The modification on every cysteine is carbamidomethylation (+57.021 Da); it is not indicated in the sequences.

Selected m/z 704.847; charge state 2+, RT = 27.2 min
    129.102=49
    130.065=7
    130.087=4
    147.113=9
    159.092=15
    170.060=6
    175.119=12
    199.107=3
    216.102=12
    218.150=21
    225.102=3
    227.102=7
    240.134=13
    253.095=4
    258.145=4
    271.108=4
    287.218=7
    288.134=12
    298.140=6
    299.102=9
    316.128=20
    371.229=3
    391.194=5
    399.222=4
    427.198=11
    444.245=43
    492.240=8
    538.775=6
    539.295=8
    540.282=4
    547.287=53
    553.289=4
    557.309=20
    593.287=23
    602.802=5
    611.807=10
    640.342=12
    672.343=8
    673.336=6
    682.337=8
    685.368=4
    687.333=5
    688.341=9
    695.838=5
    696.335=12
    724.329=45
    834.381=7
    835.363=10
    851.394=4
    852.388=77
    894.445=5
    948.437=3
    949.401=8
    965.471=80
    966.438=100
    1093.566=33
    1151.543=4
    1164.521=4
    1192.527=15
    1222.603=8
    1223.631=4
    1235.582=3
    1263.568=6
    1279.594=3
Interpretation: WEKLQMTTSER (0.99)
Intensity explained: 56%; Observed mass: 1407.679 Da
Explained peaks: [(965.471, "y8"), (852.388, "y7"), (547.287, "y9++"), (724.329, "y6"), (1093.566, "y9"), (593.287, "y5"), (316.128, "b2"), (557.309, "b4"), (159.092, "immonium W"), (240.134, "int. EK-H2O"), (175.119, "y1"), (696.335, "parent-NH3++"), (288.134, "a2"), (427.198, "b3-NH3"), (611.807, "y10++"), (835.363, "y7-NH3"), (1222.603, "y10"), (492.240, "y4"), (539.295, "b4-H2O"), (834.381, "y7-H2O"), (538.775, "y9-NH3++"), (602.802, "y10-H2O++"), (695.838, "parent-H2O++"), (391.194, "y3"), (685.368, "b5"), (258.145, "int. EK"), (540.282, "b4-NH3"), (948.437, "y8-NH3"), (371.229, "int. EKL")]

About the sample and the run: Sample details: run type: standard. Spectra were acquired by HCD fragmentation. Sample: chemically synthesised peptides.